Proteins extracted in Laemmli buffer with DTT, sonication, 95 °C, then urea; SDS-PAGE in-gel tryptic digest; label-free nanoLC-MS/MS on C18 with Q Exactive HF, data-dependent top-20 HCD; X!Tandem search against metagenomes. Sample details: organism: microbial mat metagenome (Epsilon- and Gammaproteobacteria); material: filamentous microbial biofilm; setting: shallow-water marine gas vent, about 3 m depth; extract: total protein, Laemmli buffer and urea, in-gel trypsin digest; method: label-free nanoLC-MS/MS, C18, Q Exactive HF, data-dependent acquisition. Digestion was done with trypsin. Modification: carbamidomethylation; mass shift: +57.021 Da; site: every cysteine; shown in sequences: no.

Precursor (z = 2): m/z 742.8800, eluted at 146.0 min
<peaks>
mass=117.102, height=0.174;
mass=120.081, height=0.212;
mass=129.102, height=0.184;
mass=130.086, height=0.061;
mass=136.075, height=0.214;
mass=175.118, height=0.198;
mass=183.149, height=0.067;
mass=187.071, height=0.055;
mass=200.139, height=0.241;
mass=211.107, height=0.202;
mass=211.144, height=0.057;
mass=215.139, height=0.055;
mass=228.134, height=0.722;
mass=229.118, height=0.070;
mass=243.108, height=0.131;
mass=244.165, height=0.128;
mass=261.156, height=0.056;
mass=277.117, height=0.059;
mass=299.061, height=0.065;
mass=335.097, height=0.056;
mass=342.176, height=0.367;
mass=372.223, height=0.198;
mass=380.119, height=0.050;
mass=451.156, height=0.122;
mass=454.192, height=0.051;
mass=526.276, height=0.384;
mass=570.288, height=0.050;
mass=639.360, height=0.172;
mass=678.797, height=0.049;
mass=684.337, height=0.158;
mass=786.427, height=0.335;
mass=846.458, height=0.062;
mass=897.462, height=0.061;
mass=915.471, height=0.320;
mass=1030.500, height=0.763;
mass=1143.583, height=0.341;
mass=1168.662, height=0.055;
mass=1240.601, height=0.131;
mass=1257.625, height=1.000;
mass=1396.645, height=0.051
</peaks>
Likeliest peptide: VQNIDEFIGFFR
ID confidence: 99%
Lower-ranked matches: none found
Modifications: none
Chemical formula: C70H101N17O19
Share of listed intensity explained: 77%
Backbone bonds with an ion: 8 of 11
Neutral mass: 1483.745 Da
Order not fixed by the main ion series: V1-Q2, G9-F11
Labelled peaks: y1 = 175.118, y4 = 526.276, y5 = 639.360, y6 = 786.427, y7 = 915.471, y8 = 1030.500, y9 = 1143.583, y10 = 1257.625, b2 = 228.134, b3 = 342.176, b5 = 570.288, y7-H2O = 897.462, y10-NH3 = 1240.601, y11-H2O²⁺ = 684.337, b2-NH3 = 211.107, a2 = 200.139, internal ID = 229.118, internal QN = 243.108, internal EF = 277.117, Imm-F = 120.081